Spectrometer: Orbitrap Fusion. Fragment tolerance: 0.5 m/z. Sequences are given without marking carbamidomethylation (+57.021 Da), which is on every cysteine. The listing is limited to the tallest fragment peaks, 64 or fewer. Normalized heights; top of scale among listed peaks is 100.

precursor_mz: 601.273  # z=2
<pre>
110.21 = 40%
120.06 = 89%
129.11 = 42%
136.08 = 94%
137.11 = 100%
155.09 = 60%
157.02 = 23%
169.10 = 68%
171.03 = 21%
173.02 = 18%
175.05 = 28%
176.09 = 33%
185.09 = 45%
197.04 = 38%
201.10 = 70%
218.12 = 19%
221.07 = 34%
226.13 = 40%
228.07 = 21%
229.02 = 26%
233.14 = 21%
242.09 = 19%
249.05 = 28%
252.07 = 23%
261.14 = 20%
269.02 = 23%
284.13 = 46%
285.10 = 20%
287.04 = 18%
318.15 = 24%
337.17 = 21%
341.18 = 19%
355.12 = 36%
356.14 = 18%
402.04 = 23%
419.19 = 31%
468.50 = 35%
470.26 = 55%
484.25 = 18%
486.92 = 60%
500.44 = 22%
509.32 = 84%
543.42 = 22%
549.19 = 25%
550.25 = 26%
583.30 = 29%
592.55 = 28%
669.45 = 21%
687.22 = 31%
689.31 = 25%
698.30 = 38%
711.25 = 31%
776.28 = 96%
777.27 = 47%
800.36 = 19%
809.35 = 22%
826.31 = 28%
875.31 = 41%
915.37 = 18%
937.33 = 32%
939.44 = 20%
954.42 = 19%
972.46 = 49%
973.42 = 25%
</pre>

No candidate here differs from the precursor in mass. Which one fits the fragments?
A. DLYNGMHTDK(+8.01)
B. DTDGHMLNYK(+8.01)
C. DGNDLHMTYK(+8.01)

C, peptide DGNDLHMTYK(+8.01). Matches among the b and y ions: 5 for A, 3 for B and 11 for C.

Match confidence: 99%
Peak annotations: imm H 110.21 | imm Y 136.08 | y1-H2O 137.11 | y1 155.09 | b2 173.02 | b3-H2O 269.02 | b3 287.04 | y2 318.15 | b4 402.04 | y3 419.19 | y4 550.25 | prec-H2O^2 592.55 | y5 687.22 | y6 800.36 | y7 915.37